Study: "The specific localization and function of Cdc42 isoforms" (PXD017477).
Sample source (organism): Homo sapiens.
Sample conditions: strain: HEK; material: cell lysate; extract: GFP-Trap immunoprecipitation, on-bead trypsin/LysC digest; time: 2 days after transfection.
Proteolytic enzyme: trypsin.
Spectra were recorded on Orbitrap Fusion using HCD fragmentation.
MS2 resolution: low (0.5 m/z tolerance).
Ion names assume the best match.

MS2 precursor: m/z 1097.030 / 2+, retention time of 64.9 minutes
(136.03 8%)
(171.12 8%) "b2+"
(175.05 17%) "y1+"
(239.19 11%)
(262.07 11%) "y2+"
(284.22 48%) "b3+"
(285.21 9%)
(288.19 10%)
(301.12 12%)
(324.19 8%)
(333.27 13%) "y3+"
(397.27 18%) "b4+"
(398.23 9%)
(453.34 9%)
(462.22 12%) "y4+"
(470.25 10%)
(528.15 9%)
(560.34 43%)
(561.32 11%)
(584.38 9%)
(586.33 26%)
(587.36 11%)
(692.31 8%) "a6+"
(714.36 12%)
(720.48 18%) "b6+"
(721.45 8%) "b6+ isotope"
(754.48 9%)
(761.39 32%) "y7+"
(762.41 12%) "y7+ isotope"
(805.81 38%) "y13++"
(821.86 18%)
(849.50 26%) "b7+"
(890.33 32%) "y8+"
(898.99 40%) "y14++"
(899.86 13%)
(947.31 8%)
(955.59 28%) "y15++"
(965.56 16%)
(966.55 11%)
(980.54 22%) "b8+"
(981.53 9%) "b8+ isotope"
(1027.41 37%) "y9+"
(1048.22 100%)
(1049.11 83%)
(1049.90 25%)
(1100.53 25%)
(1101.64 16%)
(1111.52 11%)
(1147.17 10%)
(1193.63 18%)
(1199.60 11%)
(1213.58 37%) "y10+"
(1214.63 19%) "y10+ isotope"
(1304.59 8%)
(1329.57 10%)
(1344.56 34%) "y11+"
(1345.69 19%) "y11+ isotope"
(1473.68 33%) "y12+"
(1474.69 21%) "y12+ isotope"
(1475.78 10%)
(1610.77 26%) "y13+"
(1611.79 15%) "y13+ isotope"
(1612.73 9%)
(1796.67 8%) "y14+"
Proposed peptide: VAILWHEMWHEGLEEASR
Confidence: firm, 99%
Modifications: none; Source protein: Serine/threonine-protein kinase mTOR (MTOR, P42345); Position in protein: 2019-2036; Species: Homo sapiens; Measured neutral mass: 2192.045 Da; Residues whose order the peaks leave open: V1-A2, G12-E14